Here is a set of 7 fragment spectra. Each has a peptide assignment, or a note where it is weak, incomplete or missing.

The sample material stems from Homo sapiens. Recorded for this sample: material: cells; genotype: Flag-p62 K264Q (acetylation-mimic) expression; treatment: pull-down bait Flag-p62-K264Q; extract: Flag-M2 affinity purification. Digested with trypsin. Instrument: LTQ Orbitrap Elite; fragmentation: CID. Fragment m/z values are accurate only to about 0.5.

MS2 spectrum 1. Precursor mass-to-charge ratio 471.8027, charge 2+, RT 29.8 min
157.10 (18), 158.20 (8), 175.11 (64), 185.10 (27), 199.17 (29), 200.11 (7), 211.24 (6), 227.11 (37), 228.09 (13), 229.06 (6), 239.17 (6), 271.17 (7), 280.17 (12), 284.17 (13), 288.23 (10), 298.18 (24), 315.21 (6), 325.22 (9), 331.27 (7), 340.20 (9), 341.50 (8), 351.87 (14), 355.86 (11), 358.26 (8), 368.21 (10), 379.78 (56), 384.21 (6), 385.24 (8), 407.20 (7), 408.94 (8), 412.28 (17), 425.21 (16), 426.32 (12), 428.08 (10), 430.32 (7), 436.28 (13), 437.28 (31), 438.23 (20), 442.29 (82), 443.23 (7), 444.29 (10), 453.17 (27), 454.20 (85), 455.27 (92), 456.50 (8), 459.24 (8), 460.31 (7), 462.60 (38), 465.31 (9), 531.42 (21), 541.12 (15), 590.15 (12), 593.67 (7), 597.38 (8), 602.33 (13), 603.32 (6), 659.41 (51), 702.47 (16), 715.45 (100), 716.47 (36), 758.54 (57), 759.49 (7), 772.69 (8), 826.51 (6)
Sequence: ALVQSLLAK
Certainty: fairly confident, 90%
Mods: none | Backbone bonds with an ion: 6 of 8
Peaks accounted for:
- 157.10: a2
- 185.10: b2
- 284.17: b3
- 331.27: y3
- 379.78: y7²⁺
- 384.21: a4
- 412.28: b4
- 436.28: y8²⁺
- 444.29: y4
- 462.60: prec-H2O²⁺
- 531.42: y5
- 659.41: y6
- 758.54: y7
- 759.49: y7 13C

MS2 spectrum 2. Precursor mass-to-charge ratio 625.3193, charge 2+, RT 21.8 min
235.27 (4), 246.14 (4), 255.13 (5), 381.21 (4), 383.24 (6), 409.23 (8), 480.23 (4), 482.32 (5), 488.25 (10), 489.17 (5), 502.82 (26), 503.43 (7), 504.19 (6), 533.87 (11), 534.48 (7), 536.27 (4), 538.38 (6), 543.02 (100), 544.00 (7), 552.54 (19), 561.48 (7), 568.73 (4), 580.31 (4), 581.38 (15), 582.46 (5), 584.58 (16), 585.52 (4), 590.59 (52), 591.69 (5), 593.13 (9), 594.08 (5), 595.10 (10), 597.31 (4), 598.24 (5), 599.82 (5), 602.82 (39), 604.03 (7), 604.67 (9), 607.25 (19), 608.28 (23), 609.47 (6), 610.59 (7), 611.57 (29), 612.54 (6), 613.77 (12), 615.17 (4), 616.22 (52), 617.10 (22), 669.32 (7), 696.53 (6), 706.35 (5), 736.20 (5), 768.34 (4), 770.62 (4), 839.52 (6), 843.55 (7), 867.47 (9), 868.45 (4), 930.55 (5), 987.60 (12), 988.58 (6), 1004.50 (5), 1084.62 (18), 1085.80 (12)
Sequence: (fo)-HPGSFDVVHVK
Certainty: fairly confident, 90%
Mods: formylation on the N-terminus | Backbone bonds with an ion: 10 of 10
Peaks accounted for:
- 235.27: a2
- 383.24: y3
- 482.32: y4
- 502.82: b9²⁺
- 533.87: y10-H2O²⁺
- 536.27: b5-H2O
- 543.02: y10²⁺
- 552.54: b10²⁺
- 581.38: y5
- 582.46: y5 13C
- 616.22: prec-H2O²⁺
- 669.32: b6
- 696.53: y6
- 768.34: b7
- 843.55: y7
- 867.47: b8
- 868.45: b8 13C
- 930.55: y8
- 987.60: y9
- 988.58: y9 13C
- 1004.50: b9
- 1084.62: y10
- 1085.80: y10 13C

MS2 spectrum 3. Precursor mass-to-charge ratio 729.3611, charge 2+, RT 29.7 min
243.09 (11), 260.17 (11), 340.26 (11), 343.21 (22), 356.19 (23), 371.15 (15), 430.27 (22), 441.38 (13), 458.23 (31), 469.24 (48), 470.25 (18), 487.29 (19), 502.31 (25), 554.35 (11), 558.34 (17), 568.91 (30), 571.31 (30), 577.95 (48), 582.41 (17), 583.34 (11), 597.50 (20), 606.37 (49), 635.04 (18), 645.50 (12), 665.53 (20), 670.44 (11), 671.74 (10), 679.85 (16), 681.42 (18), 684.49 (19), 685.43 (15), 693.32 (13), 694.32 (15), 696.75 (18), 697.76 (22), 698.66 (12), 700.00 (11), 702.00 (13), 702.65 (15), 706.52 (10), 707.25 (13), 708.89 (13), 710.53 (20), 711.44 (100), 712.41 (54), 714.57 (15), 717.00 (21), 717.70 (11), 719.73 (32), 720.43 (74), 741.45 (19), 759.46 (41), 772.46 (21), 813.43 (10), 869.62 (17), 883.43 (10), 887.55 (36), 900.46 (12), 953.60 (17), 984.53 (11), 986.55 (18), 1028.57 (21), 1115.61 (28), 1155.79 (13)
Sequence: (fo)-AFGPGLQGGSAGSPAR
Certainty: fairly confident, 90%
Mods: formylation on the N-terminus | Backbone bonds with an ion: 11 of 15
Peaks accounted for:
- 343.21: y3
- 430.27: y4
- 458.23: b5
- 469.24: y5-H2O
- 487.29: y5
- 558.34: y6
- 571.31: b6
- 577.95: y13²⁺
- 606.37: y14²⁺
- 645.50: y7
- 679.85: y15²⁺
- 681.42: b7-H2O
- 720.43: prec-H2O²⁺
- 759.46: y9
- 813.43: b9
- 883.43: b10-NH3
- 887.55: y10
- 900.46: b10
- 1028.57: b12
- 1115.61: b13

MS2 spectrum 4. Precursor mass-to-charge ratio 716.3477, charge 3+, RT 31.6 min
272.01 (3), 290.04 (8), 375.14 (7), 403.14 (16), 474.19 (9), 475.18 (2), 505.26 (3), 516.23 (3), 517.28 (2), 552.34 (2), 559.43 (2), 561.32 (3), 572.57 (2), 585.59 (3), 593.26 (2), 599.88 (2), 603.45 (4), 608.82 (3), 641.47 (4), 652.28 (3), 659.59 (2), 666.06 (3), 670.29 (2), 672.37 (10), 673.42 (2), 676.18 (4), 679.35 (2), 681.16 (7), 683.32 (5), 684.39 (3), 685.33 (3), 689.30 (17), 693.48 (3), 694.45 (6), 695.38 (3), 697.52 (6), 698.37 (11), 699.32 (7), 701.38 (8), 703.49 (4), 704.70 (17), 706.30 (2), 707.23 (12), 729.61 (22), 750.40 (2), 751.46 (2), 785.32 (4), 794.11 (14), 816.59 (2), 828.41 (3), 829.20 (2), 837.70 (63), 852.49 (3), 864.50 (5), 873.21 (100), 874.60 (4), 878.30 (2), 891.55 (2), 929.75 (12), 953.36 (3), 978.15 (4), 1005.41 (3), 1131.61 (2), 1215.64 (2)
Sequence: (fo)-M(ox)NLASEPQEVLHIGSAHNR
Certainty: fairly confident, 85%
Mods: formylation on the N-terminus and oxidation on M1 | Backbone bonds with an ion: 8 of 18
Peaks accounted for:
- 290.04: b2
- 375.14: a3
- 403.14: b3
- 474.19: b4
- 475.18: b4 13C
- 552.34: y10²⁺
- 561.32: b5
- 697.52: b12²⁺
- 729.61: y13²⁺
- 794.11: y14²⁺
- 837.70: y15²⁺
- 873.21: y16²⁺
- 891.55: y8
- 929.75: y17²⁺ or b17²⁺

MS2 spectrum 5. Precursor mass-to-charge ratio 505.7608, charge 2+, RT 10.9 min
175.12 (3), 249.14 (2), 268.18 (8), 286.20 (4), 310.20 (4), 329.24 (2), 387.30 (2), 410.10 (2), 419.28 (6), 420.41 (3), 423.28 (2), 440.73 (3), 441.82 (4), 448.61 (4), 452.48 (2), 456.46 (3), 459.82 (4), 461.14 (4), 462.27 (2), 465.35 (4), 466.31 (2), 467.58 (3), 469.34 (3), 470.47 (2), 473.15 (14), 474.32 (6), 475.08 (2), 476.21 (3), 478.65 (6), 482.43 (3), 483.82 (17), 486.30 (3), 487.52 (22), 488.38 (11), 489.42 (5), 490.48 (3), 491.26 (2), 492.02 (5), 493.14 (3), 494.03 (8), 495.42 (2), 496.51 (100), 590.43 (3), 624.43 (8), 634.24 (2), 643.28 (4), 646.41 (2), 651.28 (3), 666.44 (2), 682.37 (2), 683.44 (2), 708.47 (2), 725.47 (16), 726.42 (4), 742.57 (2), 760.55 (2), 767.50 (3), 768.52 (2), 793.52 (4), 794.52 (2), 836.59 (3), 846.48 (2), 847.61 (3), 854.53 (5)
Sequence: (fo)-KETSNLYK
Certainty: fairly confident, 85%
Mods: formylation on the N-terminus | Backbone bonds with an ion: 6 of 7
Peaks accounted for:
- 268.18: b2-H2O
- 286.20: b2
- 310.20: y2
- 387.30: b3
- 423.28: y3
- 474.32: b4
- 496.51: prec-H2O²⁺
- 624.43: y5
- 683.44: b6-H2O
- 708.47: y6-NH3
- 725.47: y6
- 726.42: y6 13C
- 846.48: b7-H2O
- 854.53: y7

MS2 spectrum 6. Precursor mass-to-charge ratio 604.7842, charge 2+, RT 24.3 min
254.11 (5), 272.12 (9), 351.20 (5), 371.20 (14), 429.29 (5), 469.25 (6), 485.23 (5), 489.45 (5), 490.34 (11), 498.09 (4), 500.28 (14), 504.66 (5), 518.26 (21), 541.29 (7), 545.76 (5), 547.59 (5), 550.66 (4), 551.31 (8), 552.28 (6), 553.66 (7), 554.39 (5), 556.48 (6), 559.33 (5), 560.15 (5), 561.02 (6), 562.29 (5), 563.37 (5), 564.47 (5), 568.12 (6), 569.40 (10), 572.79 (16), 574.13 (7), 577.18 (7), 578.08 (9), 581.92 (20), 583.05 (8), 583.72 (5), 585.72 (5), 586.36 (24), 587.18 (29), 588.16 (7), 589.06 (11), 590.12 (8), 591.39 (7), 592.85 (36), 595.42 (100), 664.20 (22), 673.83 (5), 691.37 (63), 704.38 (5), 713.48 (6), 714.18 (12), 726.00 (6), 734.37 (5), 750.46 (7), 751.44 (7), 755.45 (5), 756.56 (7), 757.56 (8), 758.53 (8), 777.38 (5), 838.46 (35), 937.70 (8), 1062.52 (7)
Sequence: (fo)-ATAVM(ox)PDGQFK
Certainty: tentative, 50%
Close rivals: AT(fo)AVM(ox)PDGQFK [doubtful, 30%]
The fragments leave the site open.
Peaks accounted for (first sequence):
- 254.11: b3-H2O
- 272.12: b3
- 371.20: b4
- 469.25: y8²⁺
- 500.28: b5-H2O
- 518.26: b5
- 595.42: prec-H2O²⁺
- 691.37: y6
- 838.46: y7
- 1062.52: b10

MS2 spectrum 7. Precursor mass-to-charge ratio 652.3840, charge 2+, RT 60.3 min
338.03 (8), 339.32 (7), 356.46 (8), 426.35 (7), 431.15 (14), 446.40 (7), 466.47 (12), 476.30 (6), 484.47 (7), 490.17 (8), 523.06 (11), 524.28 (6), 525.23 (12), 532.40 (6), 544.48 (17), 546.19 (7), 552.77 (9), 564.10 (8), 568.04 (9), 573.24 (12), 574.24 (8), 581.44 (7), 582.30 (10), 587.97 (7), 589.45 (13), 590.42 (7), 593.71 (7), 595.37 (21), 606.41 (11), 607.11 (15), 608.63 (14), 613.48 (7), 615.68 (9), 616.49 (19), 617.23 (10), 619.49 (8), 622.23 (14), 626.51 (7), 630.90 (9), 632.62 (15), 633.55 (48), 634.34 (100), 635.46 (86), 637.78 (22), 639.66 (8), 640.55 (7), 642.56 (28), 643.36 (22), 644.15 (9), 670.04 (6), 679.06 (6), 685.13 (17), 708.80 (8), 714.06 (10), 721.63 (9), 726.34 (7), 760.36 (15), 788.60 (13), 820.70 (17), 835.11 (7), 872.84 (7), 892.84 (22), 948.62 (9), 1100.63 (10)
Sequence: (fo)-LLTQYILNLGK
Certainty: fairly confident, 90%
Mods: formylation on the N-terminus | Backbone bonds with an ion: 5 of 10
Peaks accounted for:
- 431.15: y4
- 484.47: b4
- 544.48: y5
- 760.36: b6
- 820.70: y7
- 948.62: y8
- 1100.63: b9